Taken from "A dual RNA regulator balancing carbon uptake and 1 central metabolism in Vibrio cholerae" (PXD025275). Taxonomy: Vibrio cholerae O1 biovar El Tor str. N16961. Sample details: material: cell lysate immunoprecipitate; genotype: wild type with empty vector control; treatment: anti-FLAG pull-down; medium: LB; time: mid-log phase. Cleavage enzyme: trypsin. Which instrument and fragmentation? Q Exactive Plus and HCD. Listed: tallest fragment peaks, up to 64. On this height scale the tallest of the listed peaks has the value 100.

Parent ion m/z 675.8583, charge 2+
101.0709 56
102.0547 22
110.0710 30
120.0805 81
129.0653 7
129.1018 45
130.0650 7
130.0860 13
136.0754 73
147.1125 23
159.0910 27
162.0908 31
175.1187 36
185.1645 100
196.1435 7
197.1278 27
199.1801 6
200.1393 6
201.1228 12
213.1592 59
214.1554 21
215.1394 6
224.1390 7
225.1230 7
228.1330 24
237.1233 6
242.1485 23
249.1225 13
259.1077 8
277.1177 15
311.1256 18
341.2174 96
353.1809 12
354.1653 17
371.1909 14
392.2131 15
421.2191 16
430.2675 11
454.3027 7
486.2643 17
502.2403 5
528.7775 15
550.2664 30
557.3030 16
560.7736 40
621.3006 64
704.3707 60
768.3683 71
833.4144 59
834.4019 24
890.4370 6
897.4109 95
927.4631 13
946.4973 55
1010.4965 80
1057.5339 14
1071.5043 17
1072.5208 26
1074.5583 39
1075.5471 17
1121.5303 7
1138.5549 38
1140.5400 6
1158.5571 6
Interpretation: IVQLEFAEM(+15.99)VR
Posterior probability: 0.99
Close rivals: none in contention
Mods: oxidation on M9; Molecular formula: C60H99N15O18S; Monoisotopic mass: 1349.7013 Da; Share of listed intensity explained: 70%; Organism: Vibrio cholerae; Stretches of unproven order: I1-V2, M9-V10
Fragment matches:
101.0709 56 imm Q
102.0547 22 imm E
110.0710 30 none
120.0805 81 imm F
129.0653 7 none
129.1018 45 none
130.0650 7 none
130.0860 13 none
136.0754 73 none
147.1125 23 none
159.0910 27 none
162.0908 31 none
175.1187 36 y1
185.1645 100 a2
196.1435 7 none
197.1278 27 none
199.1801 6 none
200.1393 6 internal VQ-CO
201.1228 12 none
213.1592 59 b2
214.1554 21 internal QL-CO
215.1394 6 none
224.1390 7 none
225.1230 7 none
228.1330 24 internal VQ
237.1233 6 none
242.1485 23 internal QL
249.1225 13 internal EF-CO
259.1077 8 internal EF-H2O
277.1177 15 internal EF
311.1256 18 none
341.2174 96 b3
353.1809 12 internal QLE-H2O
354.1653 17 none
371.1909 14 internal QLE
392.2131 15 none
421.2191 16 y3
430.2675 11 none
454.3027 7 b4
486.2643 17 y4-CH4SO
502.2403 5 none
528.7775 15 none
550.2664 30 y4
557.3030 16 y5-CH4SO
560.7736 40 y9-H2O^2
621.3006 64 y5
704.3707 60 y6-CH4SO
768.3683 71 y6
833.4144 59 y7-CH4SO
834.4019 24 none
890.4370 6 none
897.4109 95 y7
927.4631 13 none
946.4973 55 y8-CH4SO
1010.4965 80 y8
1057.5339 14 none
1071.5043 17 none
1072.5208 26 none
1074.5583 39 y9-CH4SO
1075.5471 17 none
1121.5303 7 y9-NH3
1138.5549 38 y9
1140.5400 6 none
1158.5571 6 none